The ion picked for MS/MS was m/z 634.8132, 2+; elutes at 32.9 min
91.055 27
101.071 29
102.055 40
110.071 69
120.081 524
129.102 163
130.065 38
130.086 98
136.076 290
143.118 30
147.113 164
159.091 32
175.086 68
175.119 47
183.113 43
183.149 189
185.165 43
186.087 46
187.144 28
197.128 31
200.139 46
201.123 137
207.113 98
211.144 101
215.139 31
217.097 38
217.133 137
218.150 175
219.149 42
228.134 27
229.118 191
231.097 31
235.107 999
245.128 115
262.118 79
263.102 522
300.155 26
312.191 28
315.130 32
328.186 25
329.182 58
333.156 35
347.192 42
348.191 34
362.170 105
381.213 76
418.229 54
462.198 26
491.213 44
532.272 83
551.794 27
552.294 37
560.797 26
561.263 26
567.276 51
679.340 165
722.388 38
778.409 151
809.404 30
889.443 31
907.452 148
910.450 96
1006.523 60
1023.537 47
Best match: DFVEVFNAEAK 99%
Mods: none
Elemental formula: C58H85N13O19
Theoretical neutral mass: 1267.6085 Da
Mass error: +2.7 ppm
Matched intensity: 67%
Backbone bonds with an ion: 9 of 10
Fragment assignments:
102.055	Imm-E
120.081	Imm-F
129.102	y1-18
130.086	y1-17
147.113	y1
186.087	NA internal
200.139	y2-18
201.123	y2-17
218.150	y2
229.118	VE internal
235.107	a2
262.118	FN internal
263.102	b2
315.130	NAE internal
328.186	VEV internal
329.182	y3-18
333.156	FNA internal
347.192	y3
362.170	b3
418.229	y4
462.198	FNAE internal
491.213	b4
532.272	y5
679.340	y6
778.409	y7
889.443	y8-18
907.452	y8
1006.523	y9
Probable second peptide in the scan: FPLTEIADYAK [z=2] - b2 245.128, y3 381.213, y5 567.276, y7 809.404, y8 910.450, y9 1023.537

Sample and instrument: The peptides come from proteins digested with trypsin. Note that the data were acquired on Q Exactive with HCD fragmentation.